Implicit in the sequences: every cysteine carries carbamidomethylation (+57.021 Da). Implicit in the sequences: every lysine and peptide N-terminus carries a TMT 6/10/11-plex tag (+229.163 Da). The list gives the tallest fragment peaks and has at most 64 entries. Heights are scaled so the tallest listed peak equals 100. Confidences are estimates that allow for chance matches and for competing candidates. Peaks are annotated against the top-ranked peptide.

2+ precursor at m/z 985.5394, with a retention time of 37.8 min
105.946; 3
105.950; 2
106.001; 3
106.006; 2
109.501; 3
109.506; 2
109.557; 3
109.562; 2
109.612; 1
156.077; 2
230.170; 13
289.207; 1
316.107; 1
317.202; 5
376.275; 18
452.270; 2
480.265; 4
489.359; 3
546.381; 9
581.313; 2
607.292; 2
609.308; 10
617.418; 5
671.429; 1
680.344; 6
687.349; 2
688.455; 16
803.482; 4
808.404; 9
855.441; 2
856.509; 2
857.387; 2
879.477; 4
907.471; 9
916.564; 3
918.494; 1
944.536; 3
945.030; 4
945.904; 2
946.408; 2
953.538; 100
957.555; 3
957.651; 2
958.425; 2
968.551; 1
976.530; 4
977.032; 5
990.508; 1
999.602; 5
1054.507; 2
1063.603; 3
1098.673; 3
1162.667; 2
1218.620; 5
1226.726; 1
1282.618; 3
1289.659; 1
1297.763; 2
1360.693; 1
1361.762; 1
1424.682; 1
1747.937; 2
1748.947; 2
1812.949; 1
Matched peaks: 376.275: y1; 489.359: y2; 546.381: y3; 617.418: y4; 688.455: y5; 803.482: y6; 916.564: y7; 1063.603: y8; 1162.667: y9; 1361.762: y11; 317.202: b1; 480.265: b2; 609.308: b3; 680.344: b4; 808.404: b5; 907.471: b6; 1054.507: b7; 1282.618: b9; 1424.682: b11; 671.429: y5-NH3; 999.602: y8-CH4SO; 1098.673: y9-CH4SO; 1226.726: y10-CH4SO; 1297.763: y11-CH4SO; 990.508: b7-CH4SO; 1218.620: b9-CH4SO; 1289.659: b10-CH4SO; 1360.693: b11-CH4SO; 289.207: a1; 452.270: a2; 581.313: a3; 879.477: a6; 953.538: precursor-CH4SO++; 976.530: precursor-H2O++; 230.170: intact tag; 977.032: precursor-H2O++ iso1
Match: SYEAQVM[Oxidation]LDAAGIK [99%]
Precursor error: +2.4 ppm
Explained intensity: 82%
Bonds covered: 13 of 13
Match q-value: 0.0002
Precursor neutral mass: 1969.064 Da
Order not fixed by the main ion series: none

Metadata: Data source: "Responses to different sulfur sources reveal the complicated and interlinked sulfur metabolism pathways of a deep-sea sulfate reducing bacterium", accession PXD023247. Source species: Oceanidesulfovibrio marinus. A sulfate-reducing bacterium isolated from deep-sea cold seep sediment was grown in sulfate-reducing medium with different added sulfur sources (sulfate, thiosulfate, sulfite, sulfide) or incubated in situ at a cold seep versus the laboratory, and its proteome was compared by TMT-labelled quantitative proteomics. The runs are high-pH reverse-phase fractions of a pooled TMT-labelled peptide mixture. Experimental condition: run type: fraction series; strain: CS1; material: cells. Protease used: trypsin. Fragment spectra were generated by HCD and measured on Q Exactive Plus.